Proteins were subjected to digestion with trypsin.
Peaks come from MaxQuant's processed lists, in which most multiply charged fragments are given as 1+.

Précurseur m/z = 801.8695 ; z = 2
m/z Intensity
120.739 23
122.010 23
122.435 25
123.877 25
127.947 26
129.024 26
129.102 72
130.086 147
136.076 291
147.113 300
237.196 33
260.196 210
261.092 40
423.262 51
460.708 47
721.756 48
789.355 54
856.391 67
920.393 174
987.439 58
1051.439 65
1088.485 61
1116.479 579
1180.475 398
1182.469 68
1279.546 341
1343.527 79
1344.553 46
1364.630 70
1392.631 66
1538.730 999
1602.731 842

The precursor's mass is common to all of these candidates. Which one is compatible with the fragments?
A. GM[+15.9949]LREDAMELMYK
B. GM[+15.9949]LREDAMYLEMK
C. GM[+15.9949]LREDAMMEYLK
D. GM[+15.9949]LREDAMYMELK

Selected: C, GM[+15.9949]LREDAMMEYLK.

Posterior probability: 0.95
Peak identities: 129.102: y1-H2O | 130.086: y1-NH3 | 136.076: immonium Y | 147.113: y1 | 260.196: y2 | 423.262: y3 | 460.708: b8++ | 789.355: b7 | 920.393: b8 | 987.439: b9-CH4SO | 1051.439: b9 | 1116.479: b10-CH4SO | 1180.475: b10 | 1279.546: b11-CH4SO | 1343.527: b11 | 1392.631: b12-CH4SO | 1602.731: prec